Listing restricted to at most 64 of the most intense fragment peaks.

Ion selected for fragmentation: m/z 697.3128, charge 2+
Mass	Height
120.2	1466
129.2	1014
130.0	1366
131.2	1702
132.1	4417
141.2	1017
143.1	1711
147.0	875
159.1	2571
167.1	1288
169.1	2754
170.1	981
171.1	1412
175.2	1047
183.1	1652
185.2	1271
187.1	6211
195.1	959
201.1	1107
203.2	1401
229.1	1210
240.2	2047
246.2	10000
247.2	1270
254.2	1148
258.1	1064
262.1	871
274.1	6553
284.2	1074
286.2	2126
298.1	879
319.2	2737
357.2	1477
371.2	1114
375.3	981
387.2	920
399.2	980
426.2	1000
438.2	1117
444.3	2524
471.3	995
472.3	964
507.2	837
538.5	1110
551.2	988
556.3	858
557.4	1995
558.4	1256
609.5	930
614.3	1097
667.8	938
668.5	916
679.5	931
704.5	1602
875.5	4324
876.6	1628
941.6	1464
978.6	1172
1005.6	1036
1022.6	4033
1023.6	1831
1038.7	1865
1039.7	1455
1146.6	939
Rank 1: SWFGNFIS(ph)LDK (confidence 99%)
PTMs: phosphorylation on S8
Calculated monoisotopic mass: 1392.6115 Da
Precursor error: -0.3 ppm
Explained intensity: 40%
Backbone bonds with an ion: 4 of 10
From protein: Serine/threonine-protein kinase BRSK1 (Brsk1, Q5RJI5)
Residues: 594-604
Observed mass: 1392.611 Da
Order taken from the database: S1-W2, F3-S8
Ions assigned: 120.2 = Imm-F | 129.2 = y1-H2O | 130.0 = y1-NH3 | 147.0 = y1 | 159.1 = Imm-W | 246.2 = a2 | 262.1 = y2 | 274.1 = b2 | 357.2 = y3-H2O | 375.3 = y3 | 444.3 = y4-H3PO4 | 557.4 = y5-H3PO4 | 704.5 = y6-H3PO4 | 875.5 = y8-H3PO4 | 876.6 = y8-H3PO4 iso1 | 1022.6 = y9-H3PO4 | 1023.6 = y9-H3PO4 iso1

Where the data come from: Taxonomy: Mus musculus. Acquisition was done on Orbitrap Fusion Lumos. Fragment m/z values are accurate only to about 0.5.